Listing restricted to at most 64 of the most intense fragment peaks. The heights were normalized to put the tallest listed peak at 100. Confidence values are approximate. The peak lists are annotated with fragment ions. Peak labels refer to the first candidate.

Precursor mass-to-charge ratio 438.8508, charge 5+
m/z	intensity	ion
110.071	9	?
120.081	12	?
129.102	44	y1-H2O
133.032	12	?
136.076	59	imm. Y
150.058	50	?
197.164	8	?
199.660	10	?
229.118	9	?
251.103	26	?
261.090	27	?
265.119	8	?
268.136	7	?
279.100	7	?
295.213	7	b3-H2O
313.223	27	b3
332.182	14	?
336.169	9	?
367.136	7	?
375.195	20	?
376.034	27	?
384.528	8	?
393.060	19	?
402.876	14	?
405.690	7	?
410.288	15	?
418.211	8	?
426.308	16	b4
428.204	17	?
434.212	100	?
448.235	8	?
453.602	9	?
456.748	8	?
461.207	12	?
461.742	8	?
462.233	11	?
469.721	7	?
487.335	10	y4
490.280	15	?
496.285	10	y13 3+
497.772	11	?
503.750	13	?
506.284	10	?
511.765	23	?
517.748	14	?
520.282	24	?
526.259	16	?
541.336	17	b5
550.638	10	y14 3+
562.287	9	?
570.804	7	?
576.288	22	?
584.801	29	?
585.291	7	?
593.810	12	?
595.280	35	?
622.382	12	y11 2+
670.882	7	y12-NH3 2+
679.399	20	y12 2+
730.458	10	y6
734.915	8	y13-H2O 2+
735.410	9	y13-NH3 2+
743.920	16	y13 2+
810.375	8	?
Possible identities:
- KALIDYENSNKALDKARLK	probable, 90%
Modified residues: none; Elemental formula: C96H164N28O30; Precursor mass error: +0.4 ppm; Cleavages seen: 8 of 18; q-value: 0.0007

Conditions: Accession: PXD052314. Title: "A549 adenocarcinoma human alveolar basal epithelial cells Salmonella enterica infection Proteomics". Species in the dataset: Escherichia coli and Homo sapiens. No protease was used to prepare these peptides. Spectra were recorded on Orbitrap Exploris 480 using HCD fragmentation.